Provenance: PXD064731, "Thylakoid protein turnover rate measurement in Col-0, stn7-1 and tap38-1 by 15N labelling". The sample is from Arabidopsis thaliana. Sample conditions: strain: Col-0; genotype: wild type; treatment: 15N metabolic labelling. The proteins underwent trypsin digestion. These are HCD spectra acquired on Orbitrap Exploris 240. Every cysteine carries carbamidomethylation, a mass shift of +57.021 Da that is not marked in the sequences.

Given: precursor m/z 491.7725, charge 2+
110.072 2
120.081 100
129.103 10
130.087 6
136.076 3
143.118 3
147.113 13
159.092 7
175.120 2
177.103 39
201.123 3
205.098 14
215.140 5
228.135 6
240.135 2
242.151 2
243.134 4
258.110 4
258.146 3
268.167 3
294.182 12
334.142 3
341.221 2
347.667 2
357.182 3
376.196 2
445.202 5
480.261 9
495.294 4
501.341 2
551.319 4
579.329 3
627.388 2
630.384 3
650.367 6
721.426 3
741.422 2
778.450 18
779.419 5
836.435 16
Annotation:
y1 +K	147.11
y2 +F	294.18
y5 +GSL	551.32
y7 +GL	721.43
y8 +G	778.45
b2 +GF	205.10
b9	836.44
y1-H2O	129.10
y1-NH3	130.09
a2	177.10
int. SL	201.12
int. GGL	228.14
int. LGS-H2O	240.14
int. LGS	258.15
imm. F	120.08
Putative IDs:
1. GFGGLGSLFK, 99%
Molecular formula: C47H71N11O12 | Matched intensity: 74% | Bond coverage: 5 of 9 | Measured neutral mass: 981.530 Da | Order not fixed by the main ion series: G1-F2, G4-L5, G6-L8